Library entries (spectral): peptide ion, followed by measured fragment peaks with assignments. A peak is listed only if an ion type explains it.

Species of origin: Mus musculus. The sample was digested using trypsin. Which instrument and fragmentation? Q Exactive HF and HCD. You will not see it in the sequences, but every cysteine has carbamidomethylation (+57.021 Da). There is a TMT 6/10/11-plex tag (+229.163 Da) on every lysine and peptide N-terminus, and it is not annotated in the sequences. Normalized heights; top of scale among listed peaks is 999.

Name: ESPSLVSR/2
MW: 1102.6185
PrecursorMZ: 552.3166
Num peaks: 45
157.097 95 internal-SP-CO
157.108 49 y1-H2O
158.092 368 y1-NH3
159.113 33 internal-VS-CO
167.081 71 internal-SP-H2O
175.119 999 y1
185.092 172 internal-SP
185.165 35 internal-LV-CO
187.108 53 internal-VS
201.123 33 internal-SL
213.160 35 internal-LV
230.170 688 cleaved tag
244.140 52 y2-H2O
245.124 333 y2-NH3
254.113 114 internal-SPS-H2O
262.151 180 y2
272.124 111 internal-SPS
280.165 150 internal-PSL-H2O
298.176 219 internal-PSL
331.217 363 a1
344.193 74 y3-NH3
359.212 452 b1
361.219 78 y3
385.208 114 internal-SPSL
397.244 94 internal-PSLV
418.249 121 a2
428.235 44 b2-H2O
446.244 410 b2
474.303 47 y4
484.276 91 internal-PSLVS
543.312 44 prec-H2O 2+
561.334 60 y5
602.335 176 a4
612.319 300 b4-H2O
630.330 960 b4
640.377 34 y6-H2O
641.361 65 y6-NH3
658.388 284 y6
715.418 539 a5
725.403 109 b5-H2O
727.408 74 y7-H2O
743.414 656 b5
745.420 536 y7
814.490 54 a6
842.482 107 b6
P(correct): 99%

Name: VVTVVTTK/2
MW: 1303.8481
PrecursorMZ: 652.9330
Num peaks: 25
173.128 17 internal-VT-CO
201.123 70 internal-VT
230.170 999 cleaved tag
282.181 60 internal-VTV-H2O
300.192 23 internal-VTV
301.243 284 a1
329.238 444 b1
359.249 12 y1-NH3
376.275 190 y1
400.312 54 a2
428.306 233 b2
477.323 105 y2
511.344 61 b3-H2O
529.355 261 b3
578.371 257 y3
600.428 46 a4
610.411 90 b4-H2O
628.423 214 b4
677.441 179 y4
727.492 130 b5
776.509 61 y5
810.527 16 b6-H2O
828.538 19 b6
877.556 118 y6
976.626 78 y7
P(correct): 99%